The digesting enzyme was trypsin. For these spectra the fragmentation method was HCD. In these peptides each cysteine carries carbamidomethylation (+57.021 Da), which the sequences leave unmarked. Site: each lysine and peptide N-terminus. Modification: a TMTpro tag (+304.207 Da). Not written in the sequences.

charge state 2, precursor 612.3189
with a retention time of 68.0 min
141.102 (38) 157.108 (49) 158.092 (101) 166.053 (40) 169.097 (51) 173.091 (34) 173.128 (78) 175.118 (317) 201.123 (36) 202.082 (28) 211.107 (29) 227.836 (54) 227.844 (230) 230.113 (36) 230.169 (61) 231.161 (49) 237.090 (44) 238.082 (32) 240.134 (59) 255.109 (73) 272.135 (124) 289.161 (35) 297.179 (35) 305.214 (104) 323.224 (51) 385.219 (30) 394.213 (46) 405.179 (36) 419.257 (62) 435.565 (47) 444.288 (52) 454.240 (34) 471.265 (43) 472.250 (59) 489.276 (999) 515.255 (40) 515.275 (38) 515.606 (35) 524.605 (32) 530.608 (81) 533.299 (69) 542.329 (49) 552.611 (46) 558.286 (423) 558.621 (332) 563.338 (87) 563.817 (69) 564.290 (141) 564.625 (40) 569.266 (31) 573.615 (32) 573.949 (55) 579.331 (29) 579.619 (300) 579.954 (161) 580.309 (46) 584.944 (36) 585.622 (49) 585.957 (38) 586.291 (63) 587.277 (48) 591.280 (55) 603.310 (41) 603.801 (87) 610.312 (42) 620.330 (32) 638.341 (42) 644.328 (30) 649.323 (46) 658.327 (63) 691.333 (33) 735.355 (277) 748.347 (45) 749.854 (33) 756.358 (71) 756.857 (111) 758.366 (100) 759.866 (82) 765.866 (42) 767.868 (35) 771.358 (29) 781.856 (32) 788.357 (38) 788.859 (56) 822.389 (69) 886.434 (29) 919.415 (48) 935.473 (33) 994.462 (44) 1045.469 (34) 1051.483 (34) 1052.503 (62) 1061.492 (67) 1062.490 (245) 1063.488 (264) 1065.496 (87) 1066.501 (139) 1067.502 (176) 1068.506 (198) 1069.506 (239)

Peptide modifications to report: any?
Yes. To report: deamidation on N4.

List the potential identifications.
NNSN[+0.9840]SLNR
ID confidence: near certain

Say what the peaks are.
y4 489.28, y1 175.12, b4 735.36, y2-NH3 272.14, whole tag 305.21, y1-NH3 158.09, parent-NH3++ 603.80, b2 533.30, b5 822.39, y5-H2O 586.29, b1 419.26, y4-NH3 472.25, y1-H2O 157.11, y5-NH3 587.28, y4-H2O 471.27, parent-H2O++ 603.31, y7-NH3 788.36, y2 289.16, b6 935.47, y6 691.33, b3 620.33, y3-NH3 385.22

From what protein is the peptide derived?
Serine/threonine-protein phosphatase 4 regulatory subunit 2 (PPP4R2, Q9NY27), residues 142 to 149.

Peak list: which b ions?
b1, b2, b3, b4, b5 and b6.